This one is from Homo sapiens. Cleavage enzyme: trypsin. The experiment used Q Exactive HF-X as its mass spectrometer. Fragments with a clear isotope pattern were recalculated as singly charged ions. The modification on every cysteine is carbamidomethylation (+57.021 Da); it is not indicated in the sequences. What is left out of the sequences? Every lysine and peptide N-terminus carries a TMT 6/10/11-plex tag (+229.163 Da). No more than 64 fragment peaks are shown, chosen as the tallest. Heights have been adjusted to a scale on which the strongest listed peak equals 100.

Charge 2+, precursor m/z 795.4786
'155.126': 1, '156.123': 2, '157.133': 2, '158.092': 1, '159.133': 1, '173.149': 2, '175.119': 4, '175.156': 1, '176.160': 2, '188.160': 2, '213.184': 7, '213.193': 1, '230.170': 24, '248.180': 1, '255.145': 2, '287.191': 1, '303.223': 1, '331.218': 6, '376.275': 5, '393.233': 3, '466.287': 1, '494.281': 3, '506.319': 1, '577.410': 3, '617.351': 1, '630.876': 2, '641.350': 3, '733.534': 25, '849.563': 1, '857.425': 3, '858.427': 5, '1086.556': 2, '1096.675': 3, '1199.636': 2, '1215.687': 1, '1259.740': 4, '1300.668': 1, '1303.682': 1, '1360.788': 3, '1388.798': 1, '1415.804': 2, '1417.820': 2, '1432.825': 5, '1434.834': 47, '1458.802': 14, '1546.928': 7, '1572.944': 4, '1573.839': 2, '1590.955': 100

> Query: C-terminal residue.
K, lysine.

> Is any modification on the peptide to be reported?
No, nothing to report.

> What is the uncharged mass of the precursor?
Take the m/z, subtract 1.00728, multiply what remains by 2, and you get 1588.943 Da.

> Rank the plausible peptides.
TYFTDKK 0.98

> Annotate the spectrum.
mz,ion
230.170,intact tag
303.223,a1
331.218,b1
376.275,y1
466.287,a2
494.281,b2
641.350,b3
733.534,y2
857.425,b5
1096.675,y5
1259.740,y6